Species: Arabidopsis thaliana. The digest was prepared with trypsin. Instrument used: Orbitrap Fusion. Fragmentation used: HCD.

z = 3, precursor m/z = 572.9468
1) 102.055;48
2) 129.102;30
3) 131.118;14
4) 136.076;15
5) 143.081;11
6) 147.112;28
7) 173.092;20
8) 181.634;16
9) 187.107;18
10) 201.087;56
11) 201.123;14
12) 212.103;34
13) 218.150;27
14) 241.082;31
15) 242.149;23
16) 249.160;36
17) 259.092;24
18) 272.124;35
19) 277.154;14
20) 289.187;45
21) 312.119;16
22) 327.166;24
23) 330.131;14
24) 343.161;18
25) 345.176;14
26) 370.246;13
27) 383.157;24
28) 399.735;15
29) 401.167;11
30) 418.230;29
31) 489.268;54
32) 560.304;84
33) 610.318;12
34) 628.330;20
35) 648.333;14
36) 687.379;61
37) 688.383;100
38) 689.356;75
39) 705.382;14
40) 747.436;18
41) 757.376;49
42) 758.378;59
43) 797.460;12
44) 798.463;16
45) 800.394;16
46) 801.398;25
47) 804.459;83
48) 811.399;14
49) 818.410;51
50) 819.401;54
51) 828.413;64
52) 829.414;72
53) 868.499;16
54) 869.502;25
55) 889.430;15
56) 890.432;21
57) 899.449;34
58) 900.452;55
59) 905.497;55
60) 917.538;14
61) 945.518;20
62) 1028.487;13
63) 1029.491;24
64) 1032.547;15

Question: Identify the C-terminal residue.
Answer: The residue is lysine (K).

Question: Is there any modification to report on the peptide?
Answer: No.

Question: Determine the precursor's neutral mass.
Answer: 1715.819 Da, the result of (m/z minus 1.00728) times 3.

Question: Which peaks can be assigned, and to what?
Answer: 147.112 y1, 218.150 y2, 289.187 y3, 418.230 y4, 489.268 y5, 560.304 y6, 345.176 y7++, 889.430 y9, 370.246 b3, 628.330 b5, 757.376 b6, 828.413 b7, 899.449 b8, 1028.487 b9, 129.102 y1-H2O, 201.123 y2-NH3, 610.318 b5-H2O, 272.124 internal-EAA, 312.119 internal-EEA-H2O, 330.131 internal-EEA, 343.161 internal-AAEA, 401.167 internal-EEAA, 102.055 imm. E

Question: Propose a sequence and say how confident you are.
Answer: KLQEEEAAEEAAEAAK [0.99]